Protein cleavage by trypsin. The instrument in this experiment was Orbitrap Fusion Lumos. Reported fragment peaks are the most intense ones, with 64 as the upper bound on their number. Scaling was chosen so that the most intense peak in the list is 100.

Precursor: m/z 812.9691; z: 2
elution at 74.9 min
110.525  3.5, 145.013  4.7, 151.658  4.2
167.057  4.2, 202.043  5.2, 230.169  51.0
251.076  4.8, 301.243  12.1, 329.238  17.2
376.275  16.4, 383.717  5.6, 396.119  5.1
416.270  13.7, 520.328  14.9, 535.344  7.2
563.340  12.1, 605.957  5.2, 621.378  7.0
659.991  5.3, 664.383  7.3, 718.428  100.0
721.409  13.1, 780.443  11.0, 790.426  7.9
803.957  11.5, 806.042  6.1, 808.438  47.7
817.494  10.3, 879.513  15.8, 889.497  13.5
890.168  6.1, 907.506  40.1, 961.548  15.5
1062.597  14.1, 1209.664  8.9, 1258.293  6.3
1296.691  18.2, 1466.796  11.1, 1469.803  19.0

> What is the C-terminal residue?
Lysine, symbol K.

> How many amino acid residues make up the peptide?
Peptide length = 12 residues.

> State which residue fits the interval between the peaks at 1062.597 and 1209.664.
The two peaks differ by 147.067; this matches phenylalanine (F), residue mass 147.068.

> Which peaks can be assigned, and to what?
  376.28 y1
  520.33 y3
  621.38 y4
  718.43 y5
  817.49 y6
  961.55 y8
  1062.60 y9
  1209.66 y10
  1296.69 y11
  329.24 b1
  416.27 b2
  563.34 b3
  664.38 b4
  721.41 b5
  808.44 b6
  907.51 b7
  790.43 b6-H2O
  889.50 b7-H2O
  301.24 a1
  535.34 a3
  780.44 a6
  879.51 a7
  803.96 parent-H2O^2+
  230.17 intact tag

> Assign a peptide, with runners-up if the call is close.
[TMT6plex]-VSFTGSVPTGSK[TMT6plex], probability 99%